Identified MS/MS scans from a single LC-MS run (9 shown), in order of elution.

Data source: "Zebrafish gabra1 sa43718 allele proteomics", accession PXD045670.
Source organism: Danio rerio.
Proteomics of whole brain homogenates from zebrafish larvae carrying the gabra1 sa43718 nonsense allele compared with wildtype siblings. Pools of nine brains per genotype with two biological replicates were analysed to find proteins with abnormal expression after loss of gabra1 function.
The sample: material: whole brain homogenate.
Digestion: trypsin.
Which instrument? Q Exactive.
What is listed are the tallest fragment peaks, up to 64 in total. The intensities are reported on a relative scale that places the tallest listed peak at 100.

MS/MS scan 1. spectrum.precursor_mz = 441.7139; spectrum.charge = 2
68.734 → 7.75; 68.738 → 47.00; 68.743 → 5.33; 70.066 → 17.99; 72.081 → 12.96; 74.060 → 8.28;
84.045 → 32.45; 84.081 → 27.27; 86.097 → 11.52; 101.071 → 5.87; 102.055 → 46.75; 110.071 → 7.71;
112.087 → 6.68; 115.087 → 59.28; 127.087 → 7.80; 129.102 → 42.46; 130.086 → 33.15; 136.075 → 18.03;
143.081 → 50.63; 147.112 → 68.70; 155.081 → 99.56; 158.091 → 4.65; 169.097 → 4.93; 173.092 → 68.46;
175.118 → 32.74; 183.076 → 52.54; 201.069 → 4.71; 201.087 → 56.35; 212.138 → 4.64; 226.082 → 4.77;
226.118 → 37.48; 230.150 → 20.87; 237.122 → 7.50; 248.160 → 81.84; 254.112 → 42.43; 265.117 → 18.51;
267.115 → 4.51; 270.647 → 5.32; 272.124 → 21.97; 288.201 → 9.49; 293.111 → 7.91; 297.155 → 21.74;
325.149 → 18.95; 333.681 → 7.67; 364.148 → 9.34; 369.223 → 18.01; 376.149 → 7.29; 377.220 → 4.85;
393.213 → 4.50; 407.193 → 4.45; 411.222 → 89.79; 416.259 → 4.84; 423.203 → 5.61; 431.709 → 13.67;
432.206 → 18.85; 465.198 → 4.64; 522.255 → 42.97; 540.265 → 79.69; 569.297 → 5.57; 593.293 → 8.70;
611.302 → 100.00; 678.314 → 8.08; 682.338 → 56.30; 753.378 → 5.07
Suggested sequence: EAAAEYTK (confidence 99%)
Modified residues: none
Theoretical neutral mass: 881.4131 Da
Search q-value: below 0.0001
Fragment matches: y5 611.302 | y3 411.222 | y2 248.160 | y4 540.265 | y1 147.112 | a2 173.092 | int. AA-CO 115.087 | b2 201.087 | y6 682.338 | b2-H2O 183.076 | int. AA 143.081 | a1 102.055 | y4-H2O 522.255 | y1-H2O 129.102 | b3-H2O 254.112 | y1-NH3 130.086 | imm(E-H2O) 84.045 | imm(K-NH3) 84.081 | b3 272.124 | y2-H2O 230.150 | b4-H2O 325.149 | int. YT 265.117 | imm(Y) 136.075 | int. AEY 364.148 | y5-H2O 593.293 | imm(T) 74.060 | int. EY 293.111 | int. YT-CO 237.122 | y7 753.378 | int. AEYT 465.198 | y3-H2O 393.213

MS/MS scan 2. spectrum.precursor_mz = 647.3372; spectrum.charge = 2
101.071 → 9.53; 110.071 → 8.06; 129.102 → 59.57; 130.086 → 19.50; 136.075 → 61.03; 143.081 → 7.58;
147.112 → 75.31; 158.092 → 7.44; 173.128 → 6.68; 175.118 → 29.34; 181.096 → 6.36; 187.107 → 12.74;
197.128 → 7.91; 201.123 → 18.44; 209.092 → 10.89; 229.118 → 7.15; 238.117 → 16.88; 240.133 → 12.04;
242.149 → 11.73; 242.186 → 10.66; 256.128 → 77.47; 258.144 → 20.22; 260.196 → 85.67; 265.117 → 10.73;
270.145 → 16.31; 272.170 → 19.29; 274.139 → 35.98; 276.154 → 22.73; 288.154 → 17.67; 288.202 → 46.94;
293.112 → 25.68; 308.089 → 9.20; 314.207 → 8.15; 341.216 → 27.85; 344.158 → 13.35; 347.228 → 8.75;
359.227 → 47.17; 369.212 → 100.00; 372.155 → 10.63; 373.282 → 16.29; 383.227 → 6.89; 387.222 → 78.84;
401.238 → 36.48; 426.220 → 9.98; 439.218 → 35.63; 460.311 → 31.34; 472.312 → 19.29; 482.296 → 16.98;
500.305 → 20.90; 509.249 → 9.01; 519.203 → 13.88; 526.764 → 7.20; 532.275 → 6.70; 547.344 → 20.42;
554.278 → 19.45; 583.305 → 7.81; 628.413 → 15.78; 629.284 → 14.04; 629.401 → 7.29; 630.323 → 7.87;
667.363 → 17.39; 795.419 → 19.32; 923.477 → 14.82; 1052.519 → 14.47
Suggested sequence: AAVEQQIQNHR (confidence 90%)
Modified residues: none
Theoretical neutral mass: 1292.6585 Da
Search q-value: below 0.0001
Fragment matches: y1 175.118 | y4 554.278 | y6 795.419 | y5 667.363 | y7 923.477 | y8 1052.519 | b3 242.149 | y3 426.220 | imm(Q) 101.071 | imm(H) 110.071 | b2 143.081 | y1-NH3 158.092 | y8++ 526.764

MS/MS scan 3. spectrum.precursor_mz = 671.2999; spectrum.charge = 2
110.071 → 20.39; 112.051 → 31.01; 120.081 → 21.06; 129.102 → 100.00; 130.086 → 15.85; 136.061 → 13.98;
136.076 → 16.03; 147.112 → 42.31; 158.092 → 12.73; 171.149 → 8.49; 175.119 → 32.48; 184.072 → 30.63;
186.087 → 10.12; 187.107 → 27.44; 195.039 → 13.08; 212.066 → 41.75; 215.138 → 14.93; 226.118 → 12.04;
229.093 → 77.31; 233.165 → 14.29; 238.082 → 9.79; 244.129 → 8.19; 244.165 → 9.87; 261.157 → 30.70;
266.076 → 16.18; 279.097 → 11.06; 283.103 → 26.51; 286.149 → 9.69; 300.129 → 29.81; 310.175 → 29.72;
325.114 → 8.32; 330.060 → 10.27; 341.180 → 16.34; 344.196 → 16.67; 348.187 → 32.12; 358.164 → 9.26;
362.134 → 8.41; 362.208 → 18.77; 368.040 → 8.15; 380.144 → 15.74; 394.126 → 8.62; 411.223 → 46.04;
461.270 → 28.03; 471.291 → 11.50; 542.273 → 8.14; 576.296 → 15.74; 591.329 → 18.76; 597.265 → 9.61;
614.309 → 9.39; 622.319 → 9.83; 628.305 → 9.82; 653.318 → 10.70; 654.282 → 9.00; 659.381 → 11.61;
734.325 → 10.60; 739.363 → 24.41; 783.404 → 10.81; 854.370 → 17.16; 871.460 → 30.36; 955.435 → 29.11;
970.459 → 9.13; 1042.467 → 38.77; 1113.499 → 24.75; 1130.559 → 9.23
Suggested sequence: NNASTDYDLSNK (confidence 99%)
Modified residues: none
Theoretical neutral mass: 1340.5844 Da
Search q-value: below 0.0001
Fragment matches: y1-H2O 129.102 | b2 229.093 | y1 147.112 | b2-NH3 212.066 | y9 1042.467 | y3 348.187 | y2 261.157 | b3 300.129 | y8 955.435 | y4 461.270 | b3-NH3 283.103 | y10 1113.499 | y6 739.363 | imm(Y) 136.076 | y1-NH3 130.086 | int. TDY 380.144 | y5 576.296 | int. DYD 394.126 | int. TDY-H2O 362.134 | y2-NH3 244.129

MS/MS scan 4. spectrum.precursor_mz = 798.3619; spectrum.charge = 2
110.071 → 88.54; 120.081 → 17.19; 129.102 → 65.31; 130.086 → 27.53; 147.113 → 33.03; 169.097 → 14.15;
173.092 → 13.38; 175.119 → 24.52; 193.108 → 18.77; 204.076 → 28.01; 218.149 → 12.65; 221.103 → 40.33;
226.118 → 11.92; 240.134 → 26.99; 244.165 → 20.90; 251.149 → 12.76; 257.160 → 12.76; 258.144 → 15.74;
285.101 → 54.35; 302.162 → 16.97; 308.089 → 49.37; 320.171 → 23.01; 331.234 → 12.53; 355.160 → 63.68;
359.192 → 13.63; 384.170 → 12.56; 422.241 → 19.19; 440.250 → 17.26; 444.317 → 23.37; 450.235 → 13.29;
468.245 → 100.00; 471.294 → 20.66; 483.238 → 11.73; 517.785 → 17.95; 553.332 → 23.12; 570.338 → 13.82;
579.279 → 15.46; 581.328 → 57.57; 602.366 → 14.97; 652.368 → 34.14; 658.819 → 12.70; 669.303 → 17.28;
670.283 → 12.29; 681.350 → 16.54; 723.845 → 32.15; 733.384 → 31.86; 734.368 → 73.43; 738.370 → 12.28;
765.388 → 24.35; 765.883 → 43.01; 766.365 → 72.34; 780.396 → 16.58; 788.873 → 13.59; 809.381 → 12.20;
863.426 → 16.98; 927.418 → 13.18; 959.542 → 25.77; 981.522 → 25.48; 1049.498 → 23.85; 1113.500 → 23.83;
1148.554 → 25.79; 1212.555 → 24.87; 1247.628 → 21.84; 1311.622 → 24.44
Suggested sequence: HM(+15.99)VVADTM(+15.99)EQFQK (confidence 99%)
Modified residues: oxidation on M2 and oxidation on M8
Theoretical neutral mass: 1594.7120 Da
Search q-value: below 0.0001
Fragment matches: imm(H) 110.071 | parent-CH4SO++ 766.365 | y1-H2O 129.102 | b2 285.101 | b2-CH4SO 221.103 | y1 147.113 | y1-NH3 130.086 | y10-CH4SO 1148.554 | y10 1212.555 | y11 1311.622 | b3-CH4SO 320.171 | y11-CH4SO 1247.628 | y3 422.241 | b6 669.303 | imm(F) 120.081 | y7-CH4SO 863.426 | y2-NH3 258.144 | y7 927.418 | y2-H2O 257.160 | b3 384.170 | b4 483.238

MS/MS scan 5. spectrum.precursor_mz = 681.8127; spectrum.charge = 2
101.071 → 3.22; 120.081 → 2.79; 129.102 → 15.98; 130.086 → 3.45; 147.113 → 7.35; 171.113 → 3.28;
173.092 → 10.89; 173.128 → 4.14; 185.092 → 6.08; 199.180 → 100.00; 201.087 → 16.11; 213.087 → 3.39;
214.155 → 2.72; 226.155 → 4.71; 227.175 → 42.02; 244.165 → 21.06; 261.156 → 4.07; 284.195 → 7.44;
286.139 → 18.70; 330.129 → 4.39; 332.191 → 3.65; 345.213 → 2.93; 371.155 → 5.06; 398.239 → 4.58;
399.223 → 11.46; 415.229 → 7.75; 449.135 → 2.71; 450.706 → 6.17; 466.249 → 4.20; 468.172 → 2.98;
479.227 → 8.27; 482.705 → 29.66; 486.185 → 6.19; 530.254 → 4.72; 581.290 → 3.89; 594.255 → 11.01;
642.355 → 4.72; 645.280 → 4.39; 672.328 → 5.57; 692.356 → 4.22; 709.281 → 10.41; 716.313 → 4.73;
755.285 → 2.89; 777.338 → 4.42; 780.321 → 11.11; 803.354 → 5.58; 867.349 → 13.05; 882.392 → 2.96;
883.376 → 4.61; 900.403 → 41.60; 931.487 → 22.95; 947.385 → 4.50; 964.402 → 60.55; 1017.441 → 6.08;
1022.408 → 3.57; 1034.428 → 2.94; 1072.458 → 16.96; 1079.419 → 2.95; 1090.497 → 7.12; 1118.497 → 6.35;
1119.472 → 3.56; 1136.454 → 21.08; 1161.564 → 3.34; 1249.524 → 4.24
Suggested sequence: ILGDPSADDM(+15.99)ANK (confidence 99%)
Modified residues: oxidation on M10
Theoretical neutral mass: 1361.6133 Da
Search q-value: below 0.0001
Fragment matches: a2 199.180 | y9 964.402 | b2 227.175 | y9-CH4SO 900.403 | y9++ 482.705 | y11 1136.454 | int. LGD 286.139 | y11-CH4SO 1072.458 | y1-H2O 129.102 | y8 867.349 | b4 399.223 | y7 780.321 | y5 594.255 | y6 709.281 | y4 479.227 | y4-CH4SO 415.229 | b3 284.195 | y1 147.113 | int. PSADD 486.185 | y9-CH4SO++ 450.706 | int. PS 185.092 | y8-CH4SO 803.354 | int. DPSA 371.155 | y5-CH4SO 530.254 | y9-NH3 947.385 | y6-CH4SO 645.280 | y12 1249.524 | y2 261.156 | y3 332.191 | y1-NH3 130.086 | int. DP 213.087 | int. LG 171.113 | int. ADDM(+15.99) 449.135

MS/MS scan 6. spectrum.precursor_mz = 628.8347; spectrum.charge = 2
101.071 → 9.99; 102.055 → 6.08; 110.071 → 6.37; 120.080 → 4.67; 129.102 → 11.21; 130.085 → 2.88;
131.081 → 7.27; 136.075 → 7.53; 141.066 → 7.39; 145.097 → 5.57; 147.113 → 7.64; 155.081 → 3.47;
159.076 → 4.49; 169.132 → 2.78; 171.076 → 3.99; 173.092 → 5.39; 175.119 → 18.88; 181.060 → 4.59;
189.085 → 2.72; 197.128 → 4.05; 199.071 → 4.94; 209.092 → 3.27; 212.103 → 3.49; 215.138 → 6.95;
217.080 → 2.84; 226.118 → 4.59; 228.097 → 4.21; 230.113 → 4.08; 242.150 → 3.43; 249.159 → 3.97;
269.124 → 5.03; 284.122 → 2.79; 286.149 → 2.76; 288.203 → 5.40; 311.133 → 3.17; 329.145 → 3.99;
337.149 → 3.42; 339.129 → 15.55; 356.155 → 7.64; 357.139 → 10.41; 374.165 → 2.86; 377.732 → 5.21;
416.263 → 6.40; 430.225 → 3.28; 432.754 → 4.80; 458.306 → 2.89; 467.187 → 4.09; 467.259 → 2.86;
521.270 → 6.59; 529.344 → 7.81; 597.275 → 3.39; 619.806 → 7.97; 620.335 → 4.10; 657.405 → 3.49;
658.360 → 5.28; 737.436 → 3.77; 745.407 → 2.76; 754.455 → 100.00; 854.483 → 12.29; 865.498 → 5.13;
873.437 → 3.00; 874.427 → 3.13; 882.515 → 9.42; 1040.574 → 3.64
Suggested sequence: ESGTQPQLQIR (confidence 99%)
Modified residues: none
Theoretical neutral mass: 1255.6521 Da
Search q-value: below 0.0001
Fragment matches: y6 754.455 | y1 175.119 | b4-H2O 357.139 | imm(Q) 101.071 | y7 882.515 | y4 529.344 | int. GT-H2O 141.066 | int. GT-CO 131.081 | y3 416.263 | a1 102.055 | y2 288.203 | y6++ 377.732 | y7-NH3 865.498 | b2-H2O 199.071 | int. QP 226.118 | int. GT 159.076 | int. TQ 230.113 | y6-NH3 737.436 | y9 1040.574 | int. TQ-H2O 212.103 | y5 657.405 | int. QL 242.150 | int. SGTQ 374.165 | int. QPQL 467.259 | b2 217.080 | a2 189.085

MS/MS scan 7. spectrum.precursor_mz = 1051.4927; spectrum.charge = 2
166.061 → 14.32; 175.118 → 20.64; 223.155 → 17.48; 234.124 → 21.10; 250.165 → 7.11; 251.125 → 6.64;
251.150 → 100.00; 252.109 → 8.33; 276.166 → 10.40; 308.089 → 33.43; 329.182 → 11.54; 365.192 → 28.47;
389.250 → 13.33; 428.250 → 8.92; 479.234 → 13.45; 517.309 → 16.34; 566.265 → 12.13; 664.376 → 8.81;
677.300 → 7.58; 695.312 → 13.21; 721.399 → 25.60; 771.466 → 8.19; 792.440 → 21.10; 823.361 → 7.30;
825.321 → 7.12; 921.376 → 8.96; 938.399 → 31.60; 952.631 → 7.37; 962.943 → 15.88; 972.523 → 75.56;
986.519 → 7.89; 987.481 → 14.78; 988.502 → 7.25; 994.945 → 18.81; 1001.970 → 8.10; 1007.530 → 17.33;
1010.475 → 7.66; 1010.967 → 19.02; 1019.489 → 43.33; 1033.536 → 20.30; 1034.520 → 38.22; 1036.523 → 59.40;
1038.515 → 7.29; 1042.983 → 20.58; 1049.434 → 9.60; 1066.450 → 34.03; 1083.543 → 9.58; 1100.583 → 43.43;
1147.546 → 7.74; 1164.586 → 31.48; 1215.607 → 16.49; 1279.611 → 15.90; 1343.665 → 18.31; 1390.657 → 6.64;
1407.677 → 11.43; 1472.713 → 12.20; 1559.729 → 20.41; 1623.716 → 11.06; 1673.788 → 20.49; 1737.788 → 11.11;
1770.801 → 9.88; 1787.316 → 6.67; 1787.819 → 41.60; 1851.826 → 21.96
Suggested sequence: LHNNSEQDQPM(+15.99)AGFQLTR (confidence 99%)
Modified residues: oxidation on M11
Theoretical neutral mass: 2100.9647 Da
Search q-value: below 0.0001
Fragment matches: b2 251.150 | y9-CH4SO 972.523 | y9 1036.523 | y10-CH4SO 1100.583 | y9-NH3 1019.489 | y16-CH4SO 1787.819 | b9 1066.450 | b8 938.399 | y10 1164.586 | b3 365.192 | y6 721.399 | y16 1851.826 | y7 792.440 | y1 175.118 | parent-NH3++ 1042.983 | y15-CH4SO 1673.788 | y17++ 994.945 | y12-CH4SO 1343.665 | a2 223.155 | y11-CH4SO 1215.607 | y4 517.309 | y11 1279.611 | y17-CH4SO++ 962.943 | b4 479.234 | y3 389.250 | b6 695.312 | y13-CH4SO 1472.713 | b5 566.265 | y12 1407.677 | y15 1737.788 | y2 276.166 | b9-NH3 1049.434 | b8-NH3 921.376 | y5 664.376 | int. HN 252.109 | y10-NH3 1147.546 | b6-H2O 677.300 | b7 823.361 | y12-NH3 1390.657

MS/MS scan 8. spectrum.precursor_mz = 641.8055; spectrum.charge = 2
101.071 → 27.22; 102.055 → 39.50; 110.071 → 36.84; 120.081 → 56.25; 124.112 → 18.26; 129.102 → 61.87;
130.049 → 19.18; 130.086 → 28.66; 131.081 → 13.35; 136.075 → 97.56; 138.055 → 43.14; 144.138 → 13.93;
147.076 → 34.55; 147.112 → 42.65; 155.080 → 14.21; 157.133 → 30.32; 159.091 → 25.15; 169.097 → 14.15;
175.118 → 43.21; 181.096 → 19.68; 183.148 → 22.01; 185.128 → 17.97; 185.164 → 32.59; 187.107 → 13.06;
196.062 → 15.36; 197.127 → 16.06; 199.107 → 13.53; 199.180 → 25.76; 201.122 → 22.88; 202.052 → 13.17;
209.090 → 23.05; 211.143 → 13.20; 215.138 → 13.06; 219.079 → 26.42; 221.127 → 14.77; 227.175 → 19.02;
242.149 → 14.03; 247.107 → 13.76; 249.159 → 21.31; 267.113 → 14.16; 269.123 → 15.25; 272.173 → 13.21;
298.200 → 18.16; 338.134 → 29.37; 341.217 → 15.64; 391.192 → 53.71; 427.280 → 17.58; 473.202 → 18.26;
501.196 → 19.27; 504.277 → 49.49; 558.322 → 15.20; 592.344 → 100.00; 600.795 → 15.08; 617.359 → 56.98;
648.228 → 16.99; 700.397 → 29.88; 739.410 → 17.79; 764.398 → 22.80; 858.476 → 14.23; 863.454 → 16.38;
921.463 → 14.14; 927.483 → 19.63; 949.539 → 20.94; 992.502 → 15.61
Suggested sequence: EPEYM(+15.99)LLSER (confidence 99%)
Modified residues: oxidation on M5
Theoretical neutral mass: 1281.5911 Da
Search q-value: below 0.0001
Fragment matches: imm(Y) 136.075 | y5 617.359 | y3 391.192 | y4 504.277 | y1 175.118 | a1 102.055 | y6-CH4SO 700.397 | b3-H2O 338.134 | b2-H2O 209.090 | y6 764.398 | b4-H2O 501.196 | b5-H2O 648.228 | y7-CH4SO 863.454 | y8-CH4SO 992.502 | a2 199.107

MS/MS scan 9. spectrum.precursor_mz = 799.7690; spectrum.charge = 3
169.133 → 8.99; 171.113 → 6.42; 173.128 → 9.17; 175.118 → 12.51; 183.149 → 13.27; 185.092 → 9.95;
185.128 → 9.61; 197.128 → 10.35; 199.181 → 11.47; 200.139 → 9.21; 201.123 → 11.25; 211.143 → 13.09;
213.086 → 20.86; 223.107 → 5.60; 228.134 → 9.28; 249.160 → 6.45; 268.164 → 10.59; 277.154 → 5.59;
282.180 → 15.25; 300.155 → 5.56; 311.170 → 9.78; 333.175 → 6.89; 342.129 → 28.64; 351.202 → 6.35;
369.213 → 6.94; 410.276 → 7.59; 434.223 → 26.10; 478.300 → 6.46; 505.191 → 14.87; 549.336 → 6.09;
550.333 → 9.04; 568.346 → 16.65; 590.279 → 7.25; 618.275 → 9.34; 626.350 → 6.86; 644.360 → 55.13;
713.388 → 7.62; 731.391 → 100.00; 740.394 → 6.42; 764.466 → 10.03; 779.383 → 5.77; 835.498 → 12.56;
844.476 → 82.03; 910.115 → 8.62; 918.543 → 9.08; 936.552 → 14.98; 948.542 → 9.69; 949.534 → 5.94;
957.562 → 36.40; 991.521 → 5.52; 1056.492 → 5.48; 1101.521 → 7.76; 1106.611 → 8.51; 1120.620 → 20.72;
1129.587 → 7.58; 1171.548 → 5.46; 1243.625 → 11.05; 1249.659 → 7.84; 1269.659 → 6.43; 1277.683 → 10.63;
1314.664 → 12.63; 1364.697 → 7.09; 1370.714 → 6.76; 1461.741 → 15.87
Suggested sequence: ASKPLAPVATPDEYLISPITGEK (confidence 99%)
Modified residues: none
Theoretical neutral mass: 2396.2839 Da
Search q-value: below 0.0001
Fragment matches: y7 731.391 | y8 844.476 | y6 644.360 | y9 957.562 | int. PDE 342.129 | y4 434.223 | int. PD 213.086 | y10 1120.620 | b6 568.346 | y13 1461.741 | int. PLA 282.180 | b10 936.552 | int. PDEY 505.191 | int. PL-CO 183.149 | int. PL 211.143 | b9 835.498 | int. IS 201.123 | b13 1277.683 | int. APV 268.164 | int. PV 197.128 | b8 764.466 | int. SP 185.092 | int. LA 185.128 | int. PDEYL 618.275 | int. IS-CO 173.128 | b10-H2O 918.543 | b6-H2O 550.333 | int. PV-CO 169.133 | y11 1249.659 | y7-H2O 713.388 | int. KPLA 410.276 | y12 1364.697 | int. PVAT 369.213 | y3 333.175 | y6-H2O 626.350 | int. PLAPV 478.300 | b5++ 249.160 | int. VA 171.113 | int. PLAPVA 549.336 | int. YL 277.154